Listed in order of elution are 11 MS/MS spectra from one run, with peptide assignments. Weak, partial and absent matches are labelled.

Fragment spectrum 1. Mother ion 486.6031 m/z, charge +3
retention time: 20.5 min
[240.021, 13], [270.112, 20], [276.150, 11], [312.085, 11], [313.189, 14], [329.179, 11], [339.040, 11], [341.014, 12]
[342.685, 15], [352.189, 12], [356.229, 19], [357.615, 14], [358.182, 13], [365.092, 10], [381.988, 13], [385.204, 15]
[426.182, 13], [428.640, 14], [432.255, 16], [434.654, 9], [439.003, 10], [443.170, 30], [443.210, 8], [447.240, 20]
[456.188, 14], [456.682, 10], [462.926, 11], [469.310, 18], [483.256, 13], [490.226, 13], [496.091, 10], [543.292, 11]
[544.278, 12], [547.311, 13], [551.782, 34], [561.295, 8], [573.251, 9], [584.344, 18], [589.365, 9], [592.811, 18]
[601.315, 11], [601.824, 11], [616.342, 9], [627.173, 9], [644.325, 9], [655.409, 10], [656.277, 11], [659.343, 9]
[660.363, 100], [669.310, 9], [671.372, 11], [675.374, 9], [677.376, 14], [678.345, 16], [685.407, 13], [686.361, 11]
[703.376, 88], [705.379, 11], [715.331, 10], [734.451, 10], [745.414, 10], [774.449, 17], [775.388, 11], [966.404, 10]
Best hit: AK[+57.0215]VLDVDVEKER
How sure: 55%
Also possible: [+57.0215]-AKVLDVDVEKER, 20%
What each peak is (first sequence): 356.229 (b3) | 432.255 (y3) | 443.210 (int. LDVD) | 469.310 (b4) | 543.292 (y4-H2O) | 544.278 (y4-NH3) | 551.782 (y9 2+) | 561.295 (y4) | 584.344 (b5) | 592.811 (y10-NH3 2+) | 601.315 (y10 2+) | 660.363 (y5) | 775.388 (y6)

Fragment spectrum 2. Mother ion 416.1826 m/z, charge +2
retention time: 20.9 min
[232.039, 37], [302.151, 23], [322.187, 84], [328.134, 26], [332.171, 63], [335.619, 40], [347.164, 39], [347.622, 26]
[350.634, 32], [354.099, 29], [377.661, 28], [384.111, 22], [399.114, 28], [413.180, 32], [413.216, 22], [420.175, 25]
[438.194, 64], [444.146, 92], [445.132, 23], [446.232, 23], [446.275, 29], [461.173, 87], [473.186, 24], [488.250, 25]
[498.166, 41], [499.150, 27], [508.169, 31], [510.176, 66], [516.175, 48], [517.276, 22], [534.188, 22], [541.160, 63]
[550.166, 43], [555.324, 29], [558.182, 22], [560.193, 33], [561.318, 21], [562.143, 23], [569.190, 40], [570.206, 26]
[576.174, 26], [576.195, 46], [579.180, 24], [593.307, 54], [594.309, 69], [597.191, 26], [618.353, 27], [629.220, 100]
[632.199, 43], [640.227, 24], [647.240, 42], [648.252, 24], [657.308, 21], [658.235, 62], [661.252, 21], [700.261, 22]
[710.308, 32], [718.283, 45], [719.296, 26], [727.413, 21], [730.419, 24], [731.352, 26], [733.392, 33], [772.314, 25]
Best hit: LAADDFR + an aluminium ion in place of three protons (+23.958 Da) (site open)
How sure: 90%
Also possible: none
What each peak is: 322.187 (y2) | 350.634 (y6-H2O 2+) | 444.146 (y3-NH3) | 461.173 (y3) | 510.176 (b5) | 558.182 (y4-H2O) | 576.195 (y4) | 629.220 (y5-H2O) | 647.240 (y5) | 700.261 (y6-H2O) | 718.283 (y6)

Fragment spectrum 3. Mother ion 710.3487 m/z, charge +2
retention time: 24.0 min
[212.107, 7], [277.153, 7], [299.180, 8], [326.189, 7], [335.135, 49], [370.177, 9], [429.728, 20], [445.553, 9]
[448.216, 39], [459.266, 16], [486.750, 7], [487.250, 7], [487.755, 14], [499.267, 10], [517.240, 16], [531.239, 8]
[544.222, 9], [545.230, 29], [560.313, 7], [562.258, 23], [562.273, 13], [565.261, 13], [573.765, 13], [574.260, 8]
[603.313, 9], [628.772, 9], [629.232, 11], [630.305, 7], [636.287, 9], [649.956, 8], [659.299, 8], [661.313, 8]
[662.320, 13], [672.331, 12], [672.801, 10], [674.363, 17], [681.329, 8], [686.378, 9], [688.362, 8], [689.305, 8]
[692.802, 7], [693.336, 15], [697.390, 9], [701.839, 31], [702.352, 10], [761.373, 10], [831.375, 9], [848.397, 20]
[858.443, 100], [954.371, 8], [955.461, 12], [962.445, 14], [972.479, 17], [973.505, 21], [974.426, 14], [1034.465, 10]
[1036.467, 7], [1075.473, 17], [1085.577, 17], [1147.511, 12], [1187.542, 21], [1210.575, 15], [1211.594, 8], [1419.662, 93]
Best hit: [+57.0215]-YNINPSNTGNLR
How sure: 70%
Also possible: none
What each peak is: 335.135 (b2) | 429.728 (y8 2+) | 448.216 (b3) | 459.266 (y4) | 486.750 (y9 2+) | 487.250 (y9 2+ 13C) | 545.230 (b4-NH3) | 560.313 (y5) | 562.258 (b4) | 674.363 (y6) | 701.839 (precursor-NH3 2+) | 858.443 (y8) | 955.461 (y9-NH3) | 972.479 (y9) | 1085.577 (y10)

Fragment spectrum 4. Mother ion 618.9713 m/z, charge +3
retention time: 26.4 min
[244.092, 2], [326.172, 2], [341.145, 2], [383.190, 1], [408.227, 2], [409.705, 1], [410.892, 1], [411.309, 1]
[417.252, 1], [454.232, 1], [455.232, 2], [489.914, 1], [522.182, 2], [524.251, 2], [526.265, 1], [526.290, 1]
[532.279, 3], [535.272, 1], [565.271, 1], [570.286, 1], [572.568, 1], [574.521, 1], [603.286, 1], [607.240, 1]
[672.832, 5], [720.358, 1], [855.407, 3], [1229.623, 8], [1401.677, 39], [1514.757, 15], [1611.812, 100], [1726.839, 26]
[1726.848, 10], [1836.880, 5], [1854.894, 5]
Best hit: GADPIGN[+0.9840]GQLNREELDR
How sure: 40%
Also possible: none
What each peak is: 244.092 (b3) | 326.172 (int. DPI) | 341.145 (b4) | 454.232 (b5) | 532.279 (y4) | 672.832 (y11 2+) | 855.407 (y15-NH3 2+) | 1229.623 (y10) | 1401.677 (y12) | 1514.757 (y13) | 1611.812 (y14) | 1726.839 (y15) | 1854.894 (precursor)

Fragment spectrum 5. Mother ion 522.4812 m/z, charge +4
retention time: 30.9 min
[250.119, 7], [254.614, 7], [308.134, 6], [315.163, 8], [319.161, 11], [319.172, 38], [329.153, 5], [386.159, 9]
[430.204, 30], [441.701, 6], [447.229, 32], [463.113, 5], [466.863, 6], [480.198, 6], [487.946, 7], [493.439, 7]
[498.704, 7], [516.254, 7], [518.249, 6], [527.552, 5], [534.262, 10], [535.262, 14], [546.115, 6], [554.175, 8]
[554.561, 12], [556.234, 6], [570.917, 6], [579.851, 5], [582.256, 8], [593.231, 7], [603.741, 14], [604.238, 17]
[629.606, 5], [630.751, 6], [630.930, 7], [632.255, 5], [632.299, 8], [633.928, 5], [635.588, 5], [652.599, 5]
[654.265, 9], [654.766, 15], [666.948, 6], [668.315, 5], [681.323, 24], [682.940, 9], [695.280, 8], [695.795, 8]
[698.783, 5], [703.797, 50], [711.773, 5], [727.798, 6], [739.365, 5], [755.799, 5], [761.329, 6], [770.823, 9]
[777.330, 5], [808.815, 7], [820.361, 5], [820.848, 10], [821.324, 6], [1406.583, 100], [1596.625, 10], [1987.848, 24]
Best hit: VTNIGGDGLNPNTDFSQGSR, carrying a potassium ion in place of a proton (+37.956 Da) at an undetermined site
How sure: 40%
Also possible: none
What each peak is: 315.163 (b3) | 319.172 (y3) | 430.204 (y4-NH3) | 447.229 (y4) | 516.254 (y5-H2O) | 534.262 (y5) | 668.315 (y12 2+) | 681.323 (y6) | 695.280 (b7) | 821.324 (y16-H2O 2+) | 1406.583 (b14) | 1987.848 (y19)

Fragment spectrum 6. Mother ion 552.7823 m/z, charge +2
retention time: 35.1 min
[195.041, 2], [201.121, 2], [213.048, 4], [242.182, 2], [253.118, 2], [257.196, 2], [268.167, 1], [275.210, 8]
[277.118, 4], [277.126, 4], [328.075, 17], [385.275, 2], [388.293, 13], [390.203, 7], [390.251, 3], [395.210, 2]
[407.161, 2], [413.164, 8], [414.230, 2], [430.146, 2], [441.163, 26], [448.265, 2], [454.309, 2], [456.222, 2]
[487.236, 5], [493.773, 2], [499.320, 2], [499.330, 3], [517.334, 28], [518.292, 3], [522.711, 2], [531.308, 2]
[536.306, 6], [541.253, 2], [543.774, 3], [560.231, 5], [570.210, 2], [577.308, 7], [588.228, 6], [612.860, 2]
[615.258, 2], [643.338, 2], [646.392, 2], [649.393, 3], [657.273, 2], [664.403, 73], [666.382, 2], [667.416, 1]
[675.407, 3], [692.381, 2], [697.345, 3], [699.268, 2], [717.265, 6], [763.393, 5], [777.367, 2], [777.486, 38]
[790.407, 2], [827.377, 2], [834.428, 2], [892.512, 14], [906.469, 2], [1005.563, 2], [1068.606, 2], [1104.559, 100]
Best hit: DN[-17.0265]DLFELKK
How sure: 75%
Also possible: none
What each peak is: 195.041 (b2-H2O) | 213.048 (b2) | 257.196 (y2-H2O) | 275.210 (y2) | 277.118 (int. FE) | 328.075 (b3) | 388.293 (y3) | 390.203 (int. LFE) | 413.164 (a4) | 441.163 (b4) | 499.320 (y4-H2O) | 517.334 (y4) | 543.774 (precursor-H2O 2+) | 560.231 (a5) | 570.210 (b5-H2O) | 588.228 (b5) | 646.392 (y5-H2O) | 664.403 (y5) | 699.268 (b6-H2O) | 717.265 (b6) | 777.486 (y6) | 892.512 (y7) | 1104.559 (precursor)

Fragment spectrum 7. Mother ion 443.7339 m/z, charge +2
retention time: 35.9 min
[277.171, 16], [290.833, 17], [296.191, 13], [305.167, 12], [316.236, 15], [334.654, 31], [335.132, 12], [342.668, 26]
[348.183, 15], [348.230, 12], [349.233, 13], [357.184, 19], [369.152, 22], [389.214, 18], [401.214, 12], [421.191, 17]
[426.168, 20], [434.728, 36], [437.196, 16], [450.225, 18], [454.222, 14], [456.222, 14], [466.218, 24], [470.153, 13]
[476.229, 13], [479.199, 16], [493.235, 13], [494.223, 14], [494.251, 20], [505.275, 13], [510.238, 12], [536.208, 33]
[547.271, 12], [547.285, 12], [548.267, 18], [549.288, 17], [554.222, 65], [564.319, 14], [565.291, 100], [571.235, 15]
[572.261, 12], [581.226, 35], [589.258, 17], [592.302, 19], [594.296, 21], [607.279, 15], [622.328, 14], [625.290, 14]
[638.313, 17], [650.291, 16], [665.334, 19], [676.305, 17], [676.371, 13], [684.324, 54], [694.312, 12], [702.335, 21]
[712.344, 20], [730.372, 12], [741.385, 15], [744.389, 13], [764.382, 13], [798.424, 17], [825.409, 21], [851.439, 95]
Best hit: AIIDGVFK with an aluminium ion in place of three protons (+23.958 Da) (unlocalised)
How sure: 40%
Also possible: none
What each peak is: 342.668 (y6-H2O 2+) | 434.728 (precursor-H2O 2+) | 437.196 (b4) | 494.223 (b5) | 571.235 (y5-H2O) | 589.258 (y5) | 684.324 (y6-H2O) | 702.335 (y6)

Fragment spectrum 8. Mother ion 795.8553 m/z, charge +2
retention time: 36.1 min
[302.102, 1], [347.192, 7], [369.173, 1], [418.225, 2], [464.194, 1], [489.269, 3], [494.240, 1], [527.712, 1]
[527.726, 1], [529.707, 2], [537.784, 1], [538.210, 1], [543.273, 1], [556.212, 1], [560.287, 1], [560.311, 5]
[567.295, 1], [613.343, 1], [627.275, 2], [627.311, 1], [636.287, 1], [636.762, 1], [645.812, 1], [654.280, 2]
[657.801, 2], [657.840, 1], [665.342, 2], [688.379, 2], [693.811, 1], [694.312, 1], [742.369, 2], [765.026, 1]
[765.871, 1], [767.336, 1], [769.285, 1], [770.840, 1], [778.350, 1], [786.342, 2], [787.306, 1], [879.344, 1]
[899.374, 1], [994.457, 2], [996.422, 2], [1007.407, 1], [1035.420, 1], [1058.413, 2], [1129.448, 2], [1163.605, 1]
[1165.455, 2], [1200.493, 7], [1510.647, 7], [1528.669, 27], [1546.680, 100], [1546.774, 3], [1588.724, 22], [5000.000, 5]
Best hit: GFAAFTPDEAAAAAEK + an aluminium ion in place of three protons (+23.958 Da) (site open)
How sure: 40%
Also possible: none
What each peak is: 347.192 (y3) | 418.225 (y4) | 489.269 (y5) | 494.240 (b5) | 543.273 (y6-NH3) | 560.311 (y6) | 693.811 (y14 2+) | 694.312 (y14 2+ 13C) | 742.369 (y8-H2O) | 767.336 (y15 2+) | 899.374 (y9) | 996.422 (y10)

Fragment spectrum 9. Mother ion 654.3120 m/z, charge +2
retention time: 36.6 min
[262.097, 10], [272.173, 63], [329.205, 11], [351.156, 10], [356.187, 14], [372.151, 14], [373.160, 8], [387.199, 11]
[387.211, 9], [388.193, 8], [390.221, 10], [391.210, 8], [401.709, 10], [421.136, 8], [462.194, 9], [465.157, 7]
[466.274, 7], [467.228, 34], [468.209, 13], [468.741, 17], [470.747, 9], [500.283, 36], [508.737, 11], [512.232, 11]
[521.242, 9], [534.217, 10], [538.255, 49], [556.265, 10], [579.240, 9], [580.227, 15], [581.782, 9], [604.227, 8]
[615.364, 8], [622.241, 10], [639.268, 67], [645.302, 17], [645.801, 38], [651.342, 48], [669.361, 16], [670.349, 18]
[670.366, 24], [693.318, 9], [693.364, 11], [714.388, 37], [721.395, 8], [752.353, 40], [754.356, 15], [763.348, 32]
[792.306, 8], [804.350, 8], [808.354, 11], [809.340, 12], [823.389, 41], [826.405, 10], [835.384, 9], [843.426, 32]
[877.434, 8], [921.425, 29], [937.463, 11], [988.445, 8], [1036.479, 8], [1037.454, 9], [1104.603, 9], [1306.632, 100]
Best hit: EGANLALDIDPR and an aluminium ion in place of three protons (+23.958 Da), position not fixed by the fragments
How sure: 90%
Also possible: none
What each peak is: 272.173 (y2) | 372.151 (b4) | 387.199 (y3) | 465.157 (int. D[+23.9581]IDP) | 467.228 (b5-H2O) | 468.209 (b5-NH3) | 468.741 (y8 2+) | 500.283 (y4) | 538.255 (b6-H2O) | 556.265 (b6) | 622.241 (y5-NH3) | 639.268 (y5) | 645.302 (precursor-H2O 2+) | 645.801 (precursor-NH3 2+) | 651.342 (b7-H2O) | 669.361 (b7) | 752.353 (y6) | 823.389 (y7) | 921.425 (b9)

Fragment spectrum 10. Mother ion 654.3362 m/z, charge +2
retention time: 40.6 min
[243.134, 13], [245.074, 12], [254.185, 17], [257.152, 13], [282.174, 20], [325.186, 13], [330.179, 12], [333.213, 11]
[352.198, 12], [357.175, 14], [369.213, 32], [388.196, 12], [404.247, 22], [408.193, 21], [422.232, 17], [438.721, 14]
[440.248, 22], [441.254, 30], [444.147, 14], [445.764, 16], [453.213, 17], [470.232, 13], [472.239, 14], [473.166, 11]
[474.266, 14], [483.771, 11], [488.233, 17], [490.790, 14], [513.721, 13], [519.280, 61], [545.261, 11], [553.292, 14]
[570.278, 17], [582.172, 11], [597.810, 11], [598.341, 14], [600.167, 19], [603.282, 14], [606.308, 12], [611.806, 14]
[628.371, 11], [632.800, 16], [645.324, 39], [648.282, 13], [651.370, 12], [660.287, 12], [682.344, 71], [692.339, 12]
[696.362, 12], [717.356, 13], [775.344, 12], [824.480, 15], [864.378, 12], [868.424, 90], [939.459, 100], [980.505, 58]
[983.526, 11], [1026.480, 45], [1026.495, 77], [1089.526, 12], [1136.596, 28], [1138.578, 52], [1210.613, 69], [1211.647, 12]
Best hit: PALSAWYDAVSK
How sure: 99%
Also possible: none
What each peak is: 254.185 (a3) | 333.213 (y3) | 369.213 (b4) | 404.247 (y4) | 422.232 (b5-H2O) | 440.248 (b5) | 470.232 (y8 2+) | 519.280 (y5) | 645.324 (precursor-H2O 2+) | 682.344 (y6) | 868.424 (y7) | 939.459 (y8) | 1026.495 (y9) | 1210.613 (y11)

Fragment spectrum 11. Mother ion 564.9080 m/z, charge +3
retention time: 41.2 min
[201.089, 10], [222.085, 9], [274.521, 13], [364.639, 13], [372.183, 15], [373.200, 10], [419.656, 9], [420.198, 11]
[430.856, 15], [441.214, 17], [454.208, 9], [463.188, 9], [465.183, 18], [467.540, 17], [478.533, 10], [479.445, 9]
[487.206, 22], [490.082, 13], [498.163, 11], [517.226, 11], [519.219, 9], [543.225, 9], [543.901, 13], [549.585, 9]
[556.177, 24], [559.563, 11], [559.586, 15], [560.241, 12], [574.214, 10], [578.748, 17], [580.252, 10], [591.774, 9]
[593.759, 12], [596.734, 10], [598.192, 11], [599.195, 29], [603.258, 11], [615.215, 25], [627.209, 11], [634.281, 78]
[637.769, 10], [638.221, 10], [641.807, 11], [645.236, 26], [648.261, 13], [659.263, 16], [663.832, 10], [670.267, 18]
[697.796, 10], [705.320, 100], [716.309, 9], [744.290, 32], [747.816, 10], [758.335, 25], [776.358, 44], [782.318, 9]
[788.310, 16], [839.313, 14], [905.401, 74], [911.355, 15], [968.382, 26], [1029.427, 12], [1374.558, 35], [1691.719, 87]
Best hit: KQDDFAAEVASMTGQA plus an aluminium ion in place of three protons (+23.958 Da), site not determined
How sure: 90%
Also possible: none
What each peak is: 201.089 (y2-NH3) | 372.183 (b3) | 465.183 (b8 2+) | 487.206 (b4) | 593.759 (b11 2+) | 634.281 (b5) | 648.261 (y7-NH3) | 659.263 (b12 2+) | 705.320 (b6) | 758.335 (b7-H2O) | 776.358 (b7) | 911.355 (b8-H2O)

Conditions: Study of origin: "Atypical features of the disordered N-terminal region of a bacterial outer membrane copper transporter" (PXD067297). organism=Caulobacter vibrioides NA1000. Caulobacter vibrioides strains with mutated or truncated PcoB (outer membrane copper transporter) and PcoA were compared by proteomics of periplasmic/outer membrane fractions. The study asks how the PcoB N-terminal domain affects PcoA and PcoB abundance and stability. Experimental condition: strain: NA1000; medium: PYE. The protein sample was treated with trypsin for digestion. Mass spectrometer: timsTOF Pro.